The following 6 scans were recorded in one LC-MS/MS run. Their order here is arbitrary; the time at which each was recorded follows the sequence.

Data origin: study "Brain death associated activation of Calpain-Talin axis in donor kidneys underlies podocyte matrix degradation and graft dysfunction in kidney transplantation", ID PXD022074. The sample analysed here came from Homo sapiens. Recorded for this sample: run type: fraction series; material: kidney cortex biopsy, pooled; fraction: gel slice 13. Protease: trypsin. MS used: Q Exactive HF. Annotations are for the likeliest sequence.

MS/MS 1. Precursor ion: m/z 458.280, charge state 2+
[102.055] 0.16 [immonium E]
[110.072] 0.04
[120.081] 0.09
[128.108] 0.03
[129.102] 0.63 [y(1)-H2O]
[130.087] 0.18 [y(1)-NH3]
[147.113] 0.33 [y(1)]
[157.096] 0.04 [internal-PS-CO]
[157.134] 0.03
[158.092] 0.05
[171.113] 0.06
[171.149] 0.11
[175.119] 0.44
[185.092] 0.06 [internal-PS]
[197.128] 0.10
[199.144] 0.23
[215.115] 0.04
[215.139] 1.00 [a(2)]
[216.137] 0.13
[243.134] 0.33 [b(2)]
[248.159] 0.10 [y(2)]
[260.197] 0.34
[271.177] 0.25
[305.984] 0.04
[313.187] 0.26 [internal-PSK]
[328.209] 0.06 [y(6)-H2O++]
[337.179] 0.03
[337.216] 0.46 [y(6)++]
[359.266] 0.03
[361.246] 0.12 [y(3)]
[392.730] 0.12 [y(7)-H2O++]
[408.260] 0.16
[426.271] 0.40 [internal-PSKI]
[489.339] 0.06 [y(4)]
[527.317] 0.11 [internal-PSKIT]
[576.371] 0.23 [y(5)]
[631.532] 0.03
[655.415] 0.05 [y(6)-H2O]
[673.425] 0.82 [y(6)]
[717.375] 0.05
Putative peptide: LEPSKITK (prob. 99%)
RT (min): 23.3

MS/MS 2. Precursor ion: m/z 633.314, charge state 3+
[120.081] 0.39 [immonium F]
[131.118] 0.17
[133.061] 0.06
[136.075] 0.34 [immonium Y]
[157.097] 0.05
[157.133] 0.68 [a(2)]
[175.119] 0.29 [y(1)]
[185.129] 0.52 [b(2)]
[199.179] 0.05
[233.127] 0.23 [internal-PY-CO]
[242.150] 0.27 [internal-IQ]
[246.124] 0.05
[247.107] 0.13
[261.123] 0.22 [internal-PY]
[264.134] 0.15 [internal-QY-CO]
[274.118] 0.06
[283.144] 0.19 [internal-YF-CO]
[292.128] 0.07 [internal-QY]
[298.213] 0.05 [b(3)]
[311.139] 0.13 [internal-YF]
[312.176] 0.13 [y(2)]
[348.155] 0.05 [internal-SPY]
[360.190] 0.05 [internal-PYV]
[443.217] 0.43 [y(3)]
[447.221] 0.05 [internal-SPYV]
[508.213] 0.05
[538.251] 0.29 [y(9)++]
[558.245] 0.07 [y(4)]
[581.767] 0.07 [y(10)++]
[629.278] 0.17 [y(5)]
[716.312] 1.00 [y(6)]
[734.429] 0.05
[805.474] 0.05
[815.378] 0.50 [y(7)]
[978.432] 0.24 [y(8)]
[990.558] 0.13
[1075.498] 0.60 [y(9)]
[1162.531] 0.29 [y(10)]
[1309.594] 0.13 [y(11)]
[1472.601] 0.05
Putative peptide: ALIQYFSPYVSADMHR (prob. 99%)
RT (min): 57.9

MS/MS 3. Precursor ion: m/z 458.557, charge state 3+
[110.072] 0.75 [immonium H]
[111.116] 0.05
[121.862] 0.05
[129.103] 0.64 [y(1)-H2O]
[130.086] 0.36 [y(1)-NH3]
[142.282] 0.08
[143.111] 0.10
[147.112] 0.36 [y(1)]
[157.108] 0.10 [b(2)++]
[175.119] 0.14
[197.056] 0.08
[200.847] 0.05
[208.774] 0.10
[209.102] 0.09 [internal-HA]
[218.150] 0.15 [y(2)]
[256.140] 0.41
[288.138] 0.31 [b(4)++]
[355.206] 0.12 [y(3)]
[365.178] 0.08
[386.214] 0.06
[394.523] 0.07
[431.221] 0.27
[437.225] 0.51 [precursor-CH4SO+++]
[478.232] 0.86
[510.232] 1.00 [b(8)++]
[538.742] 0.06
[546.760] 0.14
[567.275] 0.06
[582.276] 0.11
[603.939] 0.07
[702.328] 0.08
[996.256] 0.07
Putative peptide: RRM[+15.9949]DEISDHAK (prob. 99%)
RT (min): 20.1

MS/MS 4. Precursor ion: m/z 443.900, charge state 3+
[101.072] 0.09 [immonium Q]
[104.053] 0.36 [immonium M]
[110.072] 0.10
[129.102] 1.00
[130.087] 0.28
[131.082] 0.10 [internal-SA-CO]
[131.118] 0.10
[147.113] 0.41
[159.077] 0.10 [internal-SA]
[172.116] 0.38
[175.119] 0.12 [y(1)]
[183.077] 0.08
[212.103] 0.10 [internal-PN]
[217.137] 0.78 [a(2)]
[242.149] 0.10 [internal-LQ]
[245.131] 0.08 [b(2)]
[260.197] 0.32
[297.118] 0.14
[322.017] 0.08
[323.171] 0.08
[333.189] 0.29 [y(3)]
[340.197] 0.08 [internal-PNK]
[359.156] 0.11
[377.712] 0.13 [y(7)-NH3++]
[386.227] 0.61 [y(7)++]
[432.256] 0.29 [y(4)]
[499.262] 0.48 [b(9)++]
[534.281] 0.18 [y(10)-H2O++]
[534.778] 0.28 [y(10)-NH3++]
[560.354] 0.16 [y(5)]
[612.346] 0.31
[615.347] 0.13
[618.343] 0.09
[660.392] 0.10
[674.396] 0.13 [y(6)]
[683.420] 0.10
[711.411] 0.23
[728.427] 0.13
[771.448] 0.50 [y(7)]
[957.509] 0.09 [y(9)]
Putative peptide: MLQADPNKVSAR (prob. 90%)
RT (min): 28.0

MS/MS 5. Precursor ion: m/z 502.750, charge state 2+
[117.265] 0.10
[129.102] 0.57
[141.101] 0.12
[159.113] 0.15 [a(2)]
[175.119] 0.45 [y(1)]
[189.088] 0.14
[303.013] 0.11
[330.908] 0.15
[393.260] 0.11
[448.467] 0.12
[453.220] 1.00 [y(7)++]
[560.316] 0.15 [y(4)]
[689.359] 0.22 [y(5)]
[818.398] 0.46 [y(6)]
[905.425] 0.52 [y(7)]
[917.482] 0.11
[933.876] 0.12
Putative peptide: VSEEEKQR (prob. 90%)
RT (min): 17.7

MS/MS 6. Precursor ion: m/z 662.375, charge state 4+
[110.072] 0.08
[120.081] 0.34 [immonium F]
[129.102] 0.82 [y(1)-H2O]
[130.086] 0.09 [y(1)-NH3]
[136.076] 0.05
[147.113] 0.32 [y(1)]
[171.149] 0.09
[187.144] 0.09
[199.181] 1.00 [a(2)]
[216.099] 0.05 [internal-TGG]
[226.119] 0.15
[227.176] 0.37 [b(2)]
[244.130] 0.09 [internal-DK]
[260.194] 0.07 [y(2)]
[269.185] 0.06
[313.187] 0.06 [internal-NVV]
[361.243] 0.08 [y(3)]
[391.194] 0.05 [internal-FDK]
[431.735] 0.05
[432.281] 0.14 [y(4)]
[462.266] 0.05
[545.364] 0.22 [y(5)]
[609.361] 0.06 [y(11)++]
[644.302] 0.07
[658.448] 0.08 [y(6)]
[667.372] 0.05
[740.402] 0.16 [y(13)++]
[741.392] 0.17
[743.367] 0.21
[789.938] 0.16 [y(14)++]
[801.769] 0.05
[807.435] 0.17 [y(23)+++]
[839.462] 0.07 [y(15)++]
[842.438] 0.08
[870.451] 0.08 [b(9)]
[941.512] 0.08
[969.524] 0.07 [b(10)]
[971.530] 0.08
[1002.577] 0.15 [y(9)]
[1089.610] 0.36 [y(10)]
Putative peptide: ILTGGADKNVVVFDKSSEQILATLK (prob. 99%)
RT (min): 58.3